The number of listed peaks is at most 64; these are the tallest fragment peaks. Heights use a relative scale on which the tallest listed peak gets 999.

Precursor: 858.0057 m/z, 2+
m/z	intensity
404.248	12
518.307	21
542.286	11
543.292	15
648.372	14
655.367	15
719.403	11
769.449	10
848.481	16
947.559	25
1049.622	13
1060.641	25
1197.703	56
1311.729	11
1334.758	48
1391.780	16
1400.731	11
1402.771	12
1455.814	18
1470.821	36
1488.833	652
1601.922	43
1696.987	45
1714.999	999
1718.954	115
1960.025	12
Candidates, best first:
#1 LLPGHHLVTVMLSGIK: high
Mods: none
Molecular formula: C79H135N21O19S
Theoretical neutral mass: 1713.9964 Da
Precursor error: +0.3 ppm
Source protein: Staphylococcal nuclease domain-containing protein 1 (Snd1, Q78PY7)
Protein positions: 212-227
Species: Mus musculus
Termini: one end was not made by the enzyme
Stretches of unproven order: T9-V10, M11-L12, S13-G14, I15-K16
Fragment matches: {"parent": 1714.999, "y14": 1488.833, "y11": 1197.703, "y12": 1334.758, "y15": 1601.922, "y14-H2O": 1470.821, "y10": 1060.641, "y9": 947.559, "b5": 518.307, "b14": 1455.814, "y13": 1391.780, "y8": 848.481, "b6": 655.367, "y6": 648.372, "b10-H2O": 1049.622, "y4": 404.248, "internal-PGHHL": 542.286, "b14-H2O 2+": 719.403}

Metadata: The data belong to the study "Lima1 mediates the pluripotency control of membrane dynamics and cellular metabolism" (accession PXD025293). Sample source (organism): Mus musculus. Protein cleavage by trypsin. The data come from timsTOF Pro. Where isotope peaks gave a fragment's charge, it was converted to its singly charged m/z.